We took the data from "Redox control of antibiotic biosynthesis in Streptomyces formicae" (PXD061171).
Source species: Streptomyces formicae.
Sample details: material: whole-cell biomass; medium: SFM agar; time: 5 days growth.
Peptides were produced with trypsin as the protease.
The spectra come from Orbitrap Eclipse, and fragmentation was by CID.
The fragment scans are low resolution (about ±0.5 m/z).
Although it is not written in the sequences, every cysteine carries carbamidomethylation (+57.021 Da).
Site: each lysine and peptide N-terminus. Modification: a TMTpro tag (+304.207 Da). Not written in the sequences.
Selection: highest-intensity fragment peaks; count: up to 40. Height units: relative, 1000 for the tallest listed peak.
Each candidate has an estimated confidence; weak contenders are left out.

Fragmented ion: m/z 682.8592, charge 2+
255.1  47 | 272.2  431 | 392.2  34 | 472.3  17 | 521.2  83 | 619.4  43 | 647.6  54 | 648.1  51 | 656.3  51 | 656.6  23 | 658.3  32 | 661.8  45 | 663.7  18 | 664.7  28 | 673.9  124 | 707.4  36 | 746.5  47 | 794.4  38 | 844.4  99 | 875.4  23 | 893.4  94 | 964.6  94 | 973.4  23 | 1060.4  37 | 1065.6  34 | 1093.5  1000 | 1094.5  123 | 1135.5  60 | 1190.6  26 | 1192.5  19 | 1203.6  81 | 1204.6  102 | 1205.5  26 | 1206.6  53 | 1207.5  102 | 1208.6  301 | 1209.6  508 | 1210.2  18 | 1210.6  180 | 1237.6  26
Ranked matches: {"SEWSVAEPR": "99%"}
Theoretical neutral mass: 1363.7057 Da
Intensity explained: 56%
Bond coverage: 8 of 8
Protein match: DUF4097 domain-containing protein (KY5_5408c, A0A291QFY3)
Residues whose order the peaks leave open: none
Identified fragments:
- y2-NH3, 255.1
- y2, 272.2
- b1, 392.2
- y4, 472.3
- b2, 521.2
- y6, 658.3
- precursor-H2O^2, 673.9
- b3, 707.4
- b4, 794.4
- y7, 844.4
- b5-H2O, 875.4
- b5, 893.4
- b6, 964.6
- y8, 973.4
- a7, 1065.6
- b7, 1093.5
- b7 13C, 1094.5
- b8, 1190.6